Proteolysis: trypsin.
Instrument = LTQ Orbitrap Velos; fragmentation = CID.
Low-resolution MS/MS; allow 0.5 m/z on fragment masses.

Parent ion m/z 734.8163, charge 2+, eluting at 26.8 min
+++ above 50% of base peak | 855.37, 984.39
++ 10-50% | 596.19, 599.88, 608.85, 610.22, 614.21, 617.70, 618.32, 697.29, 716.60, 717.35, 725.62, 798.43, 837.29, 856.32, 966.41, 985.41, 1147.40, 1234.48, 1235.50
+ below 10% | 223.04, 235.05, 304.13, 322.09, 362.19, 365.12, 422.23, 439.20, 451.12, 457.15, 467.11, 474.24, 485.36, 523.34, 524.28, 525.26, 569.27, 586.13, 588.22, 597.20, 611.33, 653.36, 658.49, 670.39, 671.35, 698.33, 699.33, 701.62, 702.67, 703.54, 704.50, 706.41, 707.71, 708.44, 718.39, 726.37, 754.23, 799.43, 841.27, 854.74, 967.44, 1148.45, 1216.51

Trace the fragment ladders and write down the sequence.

The precursor m/z of 734.8163 at charge 2+ translates to a neutral mass of 1467.618 Da.

y ladder, starting at 19.018 for water plus a proton, read from the C-terminus:
y ion 365.12: +346.10 = unidentified residues
y ion 422.23: +57.11 = G
y ion 523.34: +101.11 = T
y ion 610.22: +86.88 = S
y ion 697.29: +87.07 = S
y ion 798.43: +101.14 = T
y ion 855.37: +56.94 = G
y ion 984.39: +129.02 = E
y ion 1147.40: +163.01 = Y
y ion 1234.48: +87.08 = S
Step from the last y ion to MH+: 234.15 = unidentified residues

b series (read from the N-terminus; start 1.007, a proton):
b ion 235.05: +234.04 = unidentified residues
b ion 322.09: +87.04 = S
b ion 485.36: +163.27 = Y
b ion 614.21: +128.85 = E

Result: {234.04}SYEGTSSTG{346.10}, incomplete where a mass is shown.

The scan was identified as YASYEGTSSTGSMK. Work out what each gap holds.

YA accounts for the 234.04 gap (calc. 234.100).
SMK accounts for the 346.10 gap (calc. 346.167).
The peptide's calculated mass is 1467.619 Da.

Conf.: 98%
Peaks accounted for:
ion	m/z
y3	365.12
y4	422.23
y5	523.34
y6	610.22
y7	697.29
y8	798.43
y9	855.37
y10	984.39
y11	1147.40
y12	1234.48
y12 2+	617.70
b2	235.05
b3	322.09
b4	485.36
b5	614.21
y9-H2O	837.29
y10-H2O	966.41
y12-H2O	1216.51
y12-H2O 2+	608.85
b3-H2O	304.13
b4-H2O	467.11
b5-H2O	596.19
b7-H2O	754.23
b8-H2O	841.27
a4	457.15
a5	586.13
p-H2O 2+	725.62
y5 M+1	524.28
y6 M+1	611.33
y7 M+1	698.33
y8 M+1	799.43
y9 M+1	856.32
y10 M+1	985.41
y11 M+1	1148.45
y12 M+1	1235.50